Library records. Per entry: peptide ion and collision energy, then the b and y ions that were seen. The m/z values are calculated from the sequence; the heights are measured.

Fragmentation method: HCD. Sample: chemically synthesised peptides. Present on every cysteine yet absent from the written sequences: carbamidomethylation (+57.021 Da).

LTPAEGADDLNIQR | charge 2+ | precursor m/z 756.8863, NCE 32
175.119 11 y1
215.139 10 b2
303.178 12 y2
312.192 1 b3
383.229 2 b4
416.262 7 y3
501.254 1 y9(2+)
512.271 1 b5
530.305 14 y4
565.775 2 y10(2+)
601.294 2 y11(2+)
643.389 30 y5
649.820 100 y12(2+)
700.344 6 y13(2+)
758.416 26 y6
873.442 34 y7
944.480 19 y8
1001.501 79 y9
1130.544 63 y10
1201.581 44 y11
1298.634 33 y12

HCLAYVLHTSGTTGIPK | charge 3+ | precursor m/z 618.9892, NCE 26
147.113 5 y1
244.166 100 y2
298.097 23 b2
497.750 27 b8(2+)
499.767 20 y10(2+)
548.274 26 b9(2+)
591.790 5 b10(2+)
645.281 6 b5
673.388 9 y7
722.893 11 y14(2+)
744.350 17 b6
749.859 54 b14(2+)
760.420 27 y8
779.435 21 y15(2+)
806.401 35 b15(2+)
857.434 27 b7
859.451 26 y16(2+)
861.468 33 y9
998.527 10 y10
1111.611 6 y11

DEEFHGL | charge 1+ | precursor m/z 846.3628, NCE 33
132.102 1 y1
189.123 1 y2
245.077 33 b2
326.182 100 y3
374.119 47 b3
473.251 14 y4
521.188 5 b4
602.293 6 y5
658.247 24 b5
715.268 15 b6
731.336 3 y6

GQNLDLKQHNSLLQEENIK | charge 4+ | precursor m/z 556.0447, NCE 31
147.113 30 y1
186.087 42 b2
260.197 11 y2
300.130 16 b3
374.240 14 y3
380.695 5 y6(2+)
385.214 9 b7(2+)
412.542 8 b11(3+)
413.214 9 b4
503.282 33 y4
528.241 10 b5
574.794 9 b10(2+)
618.310 38 b11(2+)
632.325 100 y5
641.325 10 b6
641.350 10 y16(3+)
674.852 44 b12(2+)
679.364 13 y17(3+)
731.394 23 b13(2+)
760.384 61 y6
795.423 8 b14(2+)
847.465 5 y14(2+)
873.468 18 y7
897.479 5 b8
904.979 10 y15(2+)

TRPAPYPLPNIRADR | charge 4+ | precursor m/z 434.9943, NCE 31
175.119 13 y1
213.627 2 b4(2+)
258.156 3 b2
262.153 22 b5(2+)
281.159 1 y7(3+)
315.688 1 y5(2+)
343.685 1 b6(2+)
351.205 3 y9(3+)
355.209 2 b3
361.183 1 y3
372.709 1 y6(2+)
392.211 1 b7(2+)
421.236 54 y7(2+)
426.246 68 b4
437.910 1 y11(3+)
477.778 10 y8(2+)
523.299 3 b5
526.304 100 y9(2+)
607.836 4 y10(2+)
656.362 1 y11(2+)
686.362 13 b6
691.881 1 y12(2+)
841.464 3 y7

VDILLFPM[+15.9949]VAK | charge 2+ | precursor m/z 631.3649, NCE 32
147.113 3 y1
215.103 35 b2
218.150 5 y2
281.157 1 y5(2+)
317.218 7 y3
328.187 88 b3
354.691 2 y6(2+)
411.233 1 y7(2+)
441.271 28 b4
464.254 5 y4
467.775 1 y8(2+)
524.317 1 y9(2+)
554.355 4 b5
561.307 100 y5
701.423 1 b6
708.375 79 y6
821.459 70 y7
934.543 36 y8
945.511 1 b8
1047.627 6 y9
1162.654 5 y10

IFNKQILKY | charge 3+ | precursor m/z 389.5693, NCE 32
182.081 51 y1
261.160 9 b2
310.176 100 y2
375.203 4 b3
396.753 7 y6(2+)
423.260 26 y3
453.774 13 y7(2+)
493.313 10 b8(2+)
503.298 12 b4
527.308 18 y8(2+)
536.344 17 y4
631.356 37 b5
664.403 12 y5
744.440 15 b6
792.498 17 y6
906.541 7 y7